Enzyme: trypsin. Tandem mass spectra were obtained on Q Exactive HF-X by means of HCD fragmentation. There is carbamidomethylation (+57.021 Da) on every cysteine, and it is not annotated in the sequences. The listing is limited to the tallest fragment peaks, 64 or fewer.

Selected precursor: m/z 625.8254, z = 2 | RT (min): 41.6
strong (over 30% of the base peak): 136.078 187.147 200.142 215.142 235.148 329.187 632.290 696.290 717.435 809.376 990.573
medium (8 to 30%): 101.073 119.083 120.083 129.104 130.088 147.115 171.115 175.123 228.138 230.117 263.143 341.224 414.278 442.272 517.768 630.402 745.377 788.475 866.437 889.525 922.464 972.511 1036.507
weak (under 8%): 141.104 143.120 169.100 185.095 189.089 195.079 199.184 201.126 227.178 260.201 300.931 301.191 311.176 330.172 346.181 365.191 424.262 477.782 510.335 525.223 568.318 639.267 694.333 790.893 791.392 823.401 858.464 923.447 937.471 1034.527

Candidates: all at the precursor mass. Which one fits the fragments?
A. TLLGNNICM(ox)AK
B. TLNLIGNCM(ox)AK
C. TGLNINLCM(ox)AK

Option B. Matched b and y ions per candidate: 5 for A, 11 for B and 3 for C.

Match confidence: 99%
Annotated peaks: 129.104 (y1-H2O+), 130.088 (y1-NH3+), 143.120 (internal-IG-CO), 147.115 (y1+), 171.115 (internal-IG), 187.147 (a2+), 199.184 (internal-LI-CO), 200.142 (y2-H2O+), 201.126 (y2-NH3+), 215.142 (b2+), 227.178 (internal-LI), 228.138 (internal-LN), 301.191 (a3+), 311.176 (b3-H2O+), 329.187 (b3+), 341.224 (internal-LNL), 365.191 (y3+), 414.278 (a4+), 424.262 (b4-H2O+), 442.272 (b4+), 525.223 (y4+), 632.290 (y6-CH4SO+), 639.267 (y5+), 696.290 (y6+), 745.377 (y7-CH4SO+), 809.376 (y7+), 858.464 (y8-CH4SO+), 922.464 (y8+), 972.511 (y9-CH4SO+), 1036.507 (y9+)